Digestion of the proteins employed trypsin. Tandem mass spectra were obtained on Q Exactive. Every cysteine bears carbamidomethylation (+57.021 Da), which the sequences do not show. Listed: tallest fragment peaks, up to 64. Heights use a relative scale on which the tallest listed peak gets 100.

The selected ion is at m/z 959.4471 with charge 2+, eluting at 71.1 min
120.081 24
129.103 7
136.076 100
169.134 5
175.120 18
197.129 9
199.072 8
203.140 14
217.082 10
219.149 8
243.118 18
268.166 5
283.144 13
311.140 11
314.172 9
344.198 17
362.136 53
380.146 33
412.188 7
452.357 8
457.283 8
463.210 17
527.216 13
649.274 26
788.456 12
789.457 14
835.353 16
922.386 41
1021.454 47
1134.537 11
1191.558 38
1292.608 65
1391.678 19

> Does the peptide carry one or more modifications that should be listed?
None.

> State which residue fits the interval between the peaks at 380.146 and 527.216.
Difference 147.070, in line with phenylalanine (F) (residue mass 147.068).

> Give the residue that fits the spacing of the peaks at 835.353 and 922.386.
gap=87.033; residue=serine (S); residue mass=87.032

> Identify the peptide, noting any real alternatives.
DTYFVTGIVSWGEGCAR
How sure: 0.99

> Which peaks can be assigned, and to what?
120.081	imm. F
136.076	imm. Y
175.120	y_1
199.072	b_2-H2O
217.082	b_2
283.144	YF-CO internal
311.140	YF internal
362.136	b_3-H2O
380.146	b_3
412.188	TYF internal
463.210	y_4
527.216	b_4
649.274	y_6
835.353	y_7
922.386	y_8
1021.454	y_9
1134.537	y_10
1191.558	y_11
1292.608	y_12
1391.678	y_13

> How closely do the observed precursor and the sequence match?
Error in ppm: +3.6 (calculated m/z 959.4436).